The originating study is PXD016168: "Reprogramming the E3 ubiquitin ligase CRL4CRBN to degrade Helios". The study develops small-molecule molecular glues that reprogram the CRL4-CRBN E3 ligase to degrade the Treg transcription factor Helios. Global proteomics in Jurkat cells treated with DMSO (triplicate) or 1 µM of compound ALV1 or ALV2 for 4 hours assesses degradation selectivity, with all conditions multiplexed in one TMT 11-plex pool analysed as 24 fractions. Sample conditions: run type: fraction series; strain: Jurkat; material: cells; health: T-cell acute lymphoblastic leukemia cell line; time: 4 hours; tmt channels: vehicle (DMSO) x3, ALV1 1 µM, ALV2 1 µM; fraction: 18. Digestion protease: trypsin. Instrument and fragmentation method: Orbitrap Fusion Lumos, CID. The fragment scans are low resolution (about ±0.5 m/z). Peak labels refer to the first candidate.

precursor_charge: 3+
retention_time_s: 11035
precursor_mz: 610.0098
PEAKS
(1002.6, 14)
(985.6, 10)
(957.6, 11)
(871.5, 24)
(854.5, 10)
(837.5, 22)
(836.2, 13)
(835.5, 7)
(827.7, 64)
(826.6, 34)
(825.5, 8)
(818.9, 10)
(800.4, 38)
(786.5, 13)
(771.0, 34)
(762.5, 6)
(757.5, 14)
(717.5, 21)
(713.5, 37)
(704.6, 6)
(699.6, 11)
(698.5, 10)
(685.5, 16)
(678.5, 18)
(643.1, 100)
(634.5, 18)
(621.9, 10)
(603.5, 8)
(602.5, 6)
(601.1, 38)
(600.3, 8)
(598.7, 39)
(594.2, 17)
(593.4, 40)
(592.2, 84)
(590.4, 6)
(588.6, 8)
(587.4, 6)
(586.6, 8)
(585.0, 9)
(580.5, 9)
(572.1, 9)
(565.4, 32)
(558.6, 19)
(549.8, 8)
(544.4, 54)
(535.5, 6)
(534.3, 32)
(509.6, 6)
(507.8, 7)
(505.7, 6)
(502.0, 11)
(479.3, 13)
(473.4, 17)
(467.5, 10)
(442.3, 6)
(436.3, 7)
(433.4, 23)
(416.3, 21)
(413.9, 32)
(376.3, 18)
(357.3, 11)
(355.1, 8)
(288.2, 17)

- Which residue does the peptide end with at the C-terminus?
  Arginine, R.

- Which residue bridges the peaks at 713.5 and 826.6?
  The residue mass of leucine or isoleucine (L/I) is 113.1, which matches the gap of 113.1.

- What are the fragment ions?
  288.2 is y2 +LR, 416.3 is y3 +Q, 544.4 is y4 +Q, 757.5 is y6 +NV, 871.5 is y7 +N, 436.3 is y7²⁺, 1002.6 is y8 +M, 502.0 is y8²⁺, 558.6 is y9²⁺ +L, 600.3 is b3 +(+229.16)-LPC(+57.02), 713.5 is b4 +I, 826.6 is b5 +L, 957.6 is b6 +M, 479.3 is b6²⁺, 643.1 is b9²⁺ +NNV, 771.0 is b11²⁺ +QQ, 827.7 is b12²⁺ +L, 854.5 is y7-NH3, 685.5 is a4

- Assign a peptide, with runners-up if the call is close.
  (+229.16)-LPC(+57.02)ILMNNVQQLR, 99%

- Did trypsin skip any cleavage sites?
  Zero missed sites.

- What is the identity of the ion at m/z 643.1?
  The peak at m/z 643.1 is b9²⁺: the first 9 residues (LPCILMNNV), charge 2+.